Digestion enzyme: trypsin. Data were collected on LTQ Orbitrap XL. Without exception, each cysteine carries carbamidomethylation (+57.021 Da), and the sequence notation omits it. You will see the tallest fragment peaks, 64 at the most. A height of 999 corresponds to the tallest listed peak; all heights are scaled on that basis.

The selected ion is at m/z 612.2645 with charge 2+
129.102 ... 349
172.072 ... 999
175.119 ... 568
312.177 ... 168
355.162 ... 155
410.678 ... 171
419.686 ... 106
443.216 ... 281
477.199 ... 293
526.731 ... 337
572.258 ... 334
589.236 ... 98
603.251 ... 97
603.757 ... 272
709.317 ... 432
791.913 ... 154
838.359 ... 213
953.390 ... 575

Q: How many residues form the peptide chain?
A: 10 residues.

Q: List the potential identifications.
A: GNVDEHEMHR, high

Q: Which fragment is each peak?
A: b2 (172.072), y1 (175.119), y2 (312.177), y5^2+ (355.162), y6-18^2+ (410.678), y6^2+ (419.686), y3 (443.216), y7^2+ (477.199), y8^2+ (526.731), y4 (572.258), p-18^2+ (603.251), p-17^2+ (603.757), y5 (709.317), y6 (838.359), y7 (953.390)

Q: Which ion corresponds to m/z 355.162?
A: The identity of the m/z 355.162 peak is y5^2+: the last 5 residues (HEMHR), charge 2+.

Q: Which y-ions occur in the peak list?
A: y1, y2, y3, y4, y5, y6, y7 and y8.